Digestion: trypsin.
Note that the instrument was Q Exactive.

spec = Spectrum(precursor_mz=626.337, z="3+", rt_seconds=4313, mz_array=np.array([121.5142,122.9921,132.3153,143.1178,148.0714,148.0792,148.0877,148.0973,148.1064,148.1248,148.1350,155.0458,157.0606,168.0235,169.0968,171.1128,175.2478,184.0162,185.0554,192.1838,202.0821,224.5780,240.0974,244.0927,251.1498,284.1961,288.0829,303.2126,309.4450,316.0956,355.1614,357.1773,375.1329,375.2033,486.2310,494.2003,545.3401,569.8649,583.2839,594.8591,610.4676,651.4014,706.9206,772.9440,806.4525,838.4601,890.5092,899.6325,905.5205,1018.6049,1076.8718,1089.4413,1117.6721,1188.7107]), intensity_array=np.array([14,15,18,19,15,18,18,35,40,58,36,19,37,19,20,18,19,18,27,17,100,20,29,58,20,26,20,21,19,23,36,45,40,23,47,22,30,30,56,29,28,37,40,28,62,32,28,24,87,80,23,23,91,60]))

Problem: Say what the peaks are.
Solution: 143.1178 internal AV-CO | 171.1128 internal AV | 185.0554 b2-NH3 | 202.0821 b2 | 244.0927 internal DQ | 284.1961 internal LAV | 303.2126 y2 | 316.0956 b3-NH3 | 357.1773 internal DQL | 375.1329 internal MDQ | 375.2033 internal NFL | 545.3401 y4 | 594.8591 y10++ | 651.4014 y11++ | 706.9206 y12-NH3++ | 772.9440 y13++ | 806.4525 y6 | 838.4601 y14++ | 905.5205 y7 | 1018.6049 y8 | 1117.6721 y9 | 1188.7107 y10

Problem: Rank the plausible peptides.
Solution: SNMDQLAVIVNFLERK
P(correct): 0.99

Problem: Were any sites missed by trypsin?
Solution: Count: 1. Location: after R15.

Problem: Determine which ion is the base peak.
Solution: Peak at m/z 202.0821, assigned b2: the first 2 residues (SN), charge 1+.